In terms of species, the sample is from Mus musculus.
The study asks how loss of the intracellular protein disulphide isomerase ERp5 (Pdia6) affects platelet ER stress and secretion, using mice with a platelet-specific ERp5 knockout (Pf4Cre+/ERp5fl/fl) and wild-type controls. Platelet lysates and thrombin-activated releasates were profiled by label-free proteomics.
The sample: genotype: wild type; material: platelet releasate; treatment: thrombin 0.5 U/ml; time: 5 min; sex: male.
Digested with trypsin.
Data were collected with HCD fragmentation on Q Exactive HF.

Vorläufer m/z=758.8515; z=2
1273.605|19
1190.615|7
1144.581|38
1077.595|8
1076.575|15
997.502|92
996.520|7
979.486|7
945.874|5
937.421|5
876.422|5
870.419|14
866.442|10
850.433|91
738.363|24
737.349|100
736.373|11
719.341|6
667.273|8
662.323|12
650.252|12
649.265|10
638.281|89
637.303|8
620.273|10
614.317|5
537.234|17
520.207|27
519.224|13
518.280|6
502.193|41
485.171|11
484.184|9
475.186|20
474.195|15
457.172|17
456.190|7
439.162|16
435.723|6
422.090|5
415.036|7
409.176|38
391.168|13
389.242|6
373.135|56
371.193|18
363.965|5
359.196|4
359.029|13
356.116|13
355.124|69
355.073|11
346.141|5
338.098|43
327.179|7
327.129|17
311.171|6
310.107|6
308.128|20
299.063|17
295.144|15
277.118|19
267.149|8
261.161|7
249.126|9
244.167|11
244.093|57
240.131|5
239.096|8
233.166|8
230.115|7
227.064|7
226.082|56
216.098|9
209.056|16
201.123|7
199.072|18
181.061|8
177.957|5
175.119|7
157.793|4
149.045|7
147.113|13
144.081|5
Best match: ENEFFIVTQ(+0.98)TC(+57.02)K
Confidence: 40%
Next best: other [60%]
Observed mass: 1515.688 Da
Peak identities:
| m/z | ion |
|---|---|
| 147.113 | y1+ |
| 201.123 | internal VT |
| 216.098 | a2+ |
| 226.082 | b2-H2O+ |
| 227.064 | b2-NH3+ |
| 233.166 | internal FI-CO |
| 244.093 | b2+ |
| 249.126 | internal EF-CO |
| 261.161 | internal FI |
| 267.149 | internal FF-CO |
| 277.118 | internal EF |
| 295.144 | internal FF |
| 355.124 | b3-H2O+ |
| 373.135 | b3+ |
| 391.168 | y3-NH3+ |
| 502.193 | b4-H2O+ |
| 519.224 | y4-H2O+ |
| 520.207 | b4+ |
| 537.234 | y4+ |
| 620.273 | y5-H2O+ |
| 638.281 | y5+ |
| 649.265 | b5-H2O+ |
| 650.252 | b5-NH3+ |
| 667.273 | b5+ |
| 719.341 | y6-H2O+ |
| 737.349 | y6+ |
| 850.433 | y7+ |
| 979.486 | y8-H2O+ |
| 997.502 | y8+ |
| 1144.581 | y9+ |
| 1273.605 | y10+ |